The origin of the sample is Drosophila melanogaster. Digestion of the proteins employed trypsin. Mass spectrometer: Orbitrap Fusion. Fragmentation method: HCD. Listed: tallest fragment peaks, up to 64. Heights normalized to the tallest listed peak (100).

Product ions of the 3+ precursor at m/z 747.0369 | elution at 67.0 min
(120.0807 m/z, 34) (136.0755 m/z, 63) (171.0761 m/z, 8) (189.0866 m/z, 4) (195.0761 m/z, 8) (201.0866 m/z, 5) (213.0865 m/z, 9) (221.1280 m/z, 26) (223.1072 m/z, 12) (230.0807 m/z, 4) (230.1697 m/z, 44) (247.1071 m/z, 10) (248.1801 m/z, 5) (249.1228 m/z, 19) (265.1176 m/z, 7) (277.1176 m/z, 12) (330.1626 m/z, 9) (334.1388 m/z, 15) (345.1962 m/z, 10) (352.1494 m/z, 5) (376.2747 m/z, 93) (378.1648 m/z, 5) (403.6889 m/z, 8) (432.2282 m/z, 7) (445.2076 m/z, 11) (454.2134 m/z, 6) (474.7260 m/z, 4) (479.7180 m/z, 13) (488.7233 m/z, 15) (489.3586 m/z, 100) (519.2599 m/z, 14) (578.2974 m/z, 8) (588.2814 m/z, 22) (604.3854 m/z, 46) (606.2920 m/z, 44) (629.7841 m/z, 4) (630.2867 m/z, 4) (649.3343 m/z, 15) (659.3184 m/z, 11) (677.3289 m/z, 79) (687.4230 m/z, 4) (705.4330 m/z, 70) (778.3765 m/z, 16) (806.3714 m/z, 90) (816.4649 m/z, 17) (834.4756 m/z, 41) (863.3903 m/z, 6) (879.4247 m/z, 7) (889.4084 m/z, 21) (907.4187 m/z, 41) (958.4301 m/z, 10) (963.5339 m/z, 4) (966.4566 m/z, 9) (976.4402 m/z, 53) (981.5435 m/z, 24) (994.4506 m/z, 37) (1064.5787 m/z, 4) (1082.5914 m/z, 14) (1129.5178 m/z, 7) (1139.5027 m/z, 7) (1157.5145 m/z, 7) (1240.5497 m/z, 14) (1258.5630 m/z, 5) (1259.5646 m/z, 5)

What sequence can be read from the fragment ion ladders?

The 3+ precursor ion, m/z 747.0369, has neutral mass 2238.089 Da.

Beginning at water plus a proton (19.018), read the y ions from the C-terminus:
y1 376.2747: +357.2569 = K(+229.16)
y2 489.3586: +113.0839 = L/I
y3 604.3854: +115.0268 = D
y4 705.4330: +101.0476 = T
y5 834.4756: +129.0426 = E
y6 981.5435: +147.0679 = F
y7 1082.5914: +101.0479 = T
Delta (MH+ - last y): 1156.50 = a gap of unknown composition

b-ion ladder, read starting at the N-terminus, from a single proton (1.007):
b1 345.1962: +344.1889 = D with the terminal +229.16
b2 432.2282: +87.0320 = S
b3 519.2599: +87.0317 = S
b4 606.2920: +87.0321 = S
b5 677.3289: +71.0369 = A
b6 806.3714: +129.0425 = E
b7 907.4187: +101.0473 = T
b8 994.4506: +87.0319 = S
b9 1157.5145: +163.0639 = Y
b10 1258.5630: +101.0485 = T

[TMT6plex]-DSSSAETSYTFETDLK[TMT6plex] is the matched peptide, and its calculated mass is 2238.095 Da. Caveat: nothing in these steps tells L from I.

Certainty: confident, 99%
Assigned peaks:
y1: 376.2747
y2: 489.3586
y3: 604.3854
y4: 705.4330
y5: 834.4756
y6: 981.5435
y7: 1082.5914
b1: 345.1962
b2: 432.2282
b3: 519.2599
b4: 606.2920
b5: 677.3289
b6: 806.3714
b7: 907.4187
b8: 994.4506
b9: 1157.5145
b10: 1258.5630
y4-H2O: 687.4230
y5-H2O: 816.4649
y6-H2O: 963.5339
y7-H2O: 1064.5787
b4-H2O: 588.2814
b5-H2O: 659.3184
b7-H2O: 889.4084
b8-H2O: 976.4402
b9-H2O: 1139.5027
b10-H2O: 1240.5497
a4: 578.2974
a5: 649.3343
a6: 778.3765
a7: 879.4247
a8: 966.4566
a9: 1129.5178
int TS-H2O: 171.0761
int TS: 189.0866
int AE: 201.0866
int TF-CO: 221.1280
int YT-H2O: 247.1071
int TF: 249.1228
int YT: 265.1176
int FE: 277.1176
int TDL: 330.1626
int TSY-H2O: 334.1388
int TSY: 352.1494
int TFE: 378.1648
Imm-F: 120.0807
Imm-Y: 136.0755
cleaved tag: 230.1697
b10 isotope: 1259.5646